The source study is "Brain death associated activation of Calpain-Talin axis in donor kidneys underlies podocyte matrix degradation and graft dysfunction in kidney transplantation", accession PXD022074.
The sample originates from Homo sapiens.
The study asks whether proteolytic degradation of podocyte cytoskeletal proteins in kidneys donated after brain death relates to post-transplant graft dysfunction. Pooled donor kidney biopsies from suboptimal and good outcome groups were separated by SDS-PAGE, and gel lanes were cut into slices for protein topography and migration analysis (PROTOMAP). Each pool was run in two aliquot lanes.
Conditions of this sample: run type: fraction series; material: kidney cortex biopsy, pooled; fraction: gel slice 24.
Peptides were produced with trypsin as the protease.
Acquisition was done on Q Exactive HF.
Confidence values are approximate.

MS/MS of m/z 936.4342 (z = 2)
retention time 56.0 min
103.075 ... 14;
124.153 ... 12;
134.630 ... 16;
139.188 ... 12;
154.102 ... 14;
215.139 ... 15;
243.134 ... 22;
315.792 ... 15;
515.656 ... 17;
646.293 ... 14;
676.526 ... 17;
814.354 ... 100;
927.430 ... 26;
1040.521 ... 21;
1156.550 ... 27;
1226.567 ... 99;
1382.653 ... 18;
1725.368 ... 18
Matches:
1) LESC[+57.0215]GVADLITTC[+57.0215]YGGR [strong, 90%]
Formula: C77H126N22O28S2
Error: -0.8 ppm
Precursor neutral mass: 1870.854 Da
Stretches of unproven order: L1-E2, S3-C4, G5-V6, A7-D8, T11-R17
Interpreted peaks: y7 = 814.354 | y8 = 927.430 | y9 = 1040.521 | y11 = 1226.567 | y13 = 1382.653 | b2 = 243.134 | b6 = 646.293 | a2 = 215.139